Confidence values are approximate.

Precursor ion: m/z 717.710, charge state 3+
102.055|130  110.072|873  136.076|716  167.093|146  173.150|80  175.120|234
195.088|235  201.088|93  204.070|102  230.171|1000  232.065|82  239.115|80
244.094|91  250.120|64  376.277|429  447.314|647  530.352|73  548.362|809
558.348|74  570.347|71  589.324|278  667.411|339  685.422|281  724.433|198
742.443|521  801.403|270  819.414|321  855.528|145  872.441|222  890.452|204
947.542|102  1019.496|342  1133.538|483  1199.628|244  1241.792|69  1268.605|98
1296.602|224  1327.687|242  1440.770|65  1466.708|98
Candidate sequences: {"[+229.1629]-MK[+100.0160]ETAENYLGHTAK[+229.1629]": 0.90}
Modified residues: a TMT 6/10/11-plex tag on the N-terminus, succinylation on K2 and a TMT 6/10/11-plex tag on K14
Formula: C88[13C]8H153N21[15N]2O30S
Theoretical neutral mass: 2150.1083 Da
Share of listed intensity explained: 87%
Bonds covered: 11 of 13
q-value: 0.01
Order taken from the database: M1-K2, E3-T4
Interpreted peaks:
ion	m/z
whole tag	230.171
imm. H	110.072
y3	548.362
imm. Y	136.076
y2	447.314
y5	742.443
b7	1133.538
y1	376.277
b6	1019.496
y4-18	667.411
b4	819.414
y4	685.422
b2	589.324
b4-18	801.403
int(GH)	195.088
b8	1296.602
b5-18	872.441
b5	890.452
y5-18	724.433
int(GH-28)	167.093
y6	855.528
imm. E	102.055
a8	1268.605
b10	1466.708
int(AE)	201.088
int(EN)	244.094
int(HT)	239.115
y3-18	530.352

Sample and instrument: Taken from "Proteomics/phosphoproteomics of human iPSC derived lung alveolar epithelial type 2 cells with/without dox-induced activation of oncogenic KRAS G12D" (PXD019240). Species of origin: Homo sapiens. Sample conditions: strain: iPSC line with NKX2-1 GFP and SFTPC tdTomato reporters; material: iPSC-derived alveolar epithelial type 2 cells; genotype: doxycycline-inducible KRAS G12D in AAVS1; extract: whole proteome; tmt mix: doxycycline vs vehicle. Protease for the digest: trypsin. Spectra from Q Exactive HF-X. Processing: isotope clusters collapsed and converted to charge 1; other peaks left as measured.